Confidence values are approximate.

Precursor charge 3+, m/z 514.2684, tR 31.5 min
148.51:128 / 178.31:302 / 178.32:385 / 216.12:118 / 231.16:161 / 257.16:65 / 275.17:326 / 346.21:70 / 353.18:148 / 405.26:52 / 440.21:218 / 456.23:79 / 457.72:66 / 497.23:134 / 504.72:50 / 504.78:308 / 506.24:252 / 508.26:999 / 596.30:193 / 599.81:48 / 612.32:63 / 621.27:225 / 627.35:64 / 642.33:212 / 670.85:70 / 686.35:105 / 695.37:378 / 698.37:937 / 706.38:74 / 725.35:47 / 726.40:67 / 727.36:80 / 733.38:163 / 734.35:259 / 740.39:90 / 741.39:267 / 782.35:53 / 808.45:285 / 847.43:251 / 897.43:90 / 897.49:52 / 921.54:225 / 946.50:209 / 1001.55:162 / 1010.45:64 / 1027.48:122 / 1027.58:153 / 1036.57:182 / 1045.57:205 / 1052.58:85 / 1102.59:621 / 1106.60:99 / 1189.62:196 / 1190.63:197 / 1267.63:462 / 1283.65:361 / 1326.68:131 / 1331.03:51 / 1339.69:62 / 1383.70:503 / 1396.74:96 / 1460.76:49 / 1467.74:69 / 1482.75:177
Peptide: EKAC[+57.0215]DLIVVGSHGR (confidence 99%)
Formula: C64H109N21O21S | Calculated monoisotopic mass: 1539.7828 Da | Error: +0.4 ppm | Bond coverage: 13 of 13 | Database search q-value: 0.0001 | Neutral mass: 1539.783 Da | Residues whose order the peaks leave open: none
Labelled peaks: 216.12 is z2, 275.17 is c2, 346.21 is c3, 353.18 is z3, 440.21 is z4, 456.23 is y4, 497.23 is z5, 506.24 is c4, 508.26 is prec-H2O³⁺, 596.30 is z6, 612.32 is y6, 621.27 is c5, 642.33 is y12²⁺, 695.37 is z7, 698.37 is z13²⁺, 706.38 is y13²⁺, 734.35 is c6, 808.45 is z8, 847.43 is c7, 921.54 is z9, 946.50 is c8, 1036.57 is z10, 1045.57 is c9, 1052.58 is y10, 1102.59 is c10, 1189.62 is c11, 1190.63 is c11 iso1, 1267.63 is z12, 1283.65 is y12, 1326.68 is c12, 1383.70 is c13, 1396.74 is z13+H

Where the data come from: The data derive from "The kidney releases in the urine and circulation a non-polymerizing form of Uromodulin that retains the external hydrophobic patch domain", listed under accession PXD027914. Conditions of this sample: organism: Homo sapiens; method: Orbitrap Fusion Lumos, trypsin digest, EThcD. The protease used was trypsin. Ions fragmented via EThcD.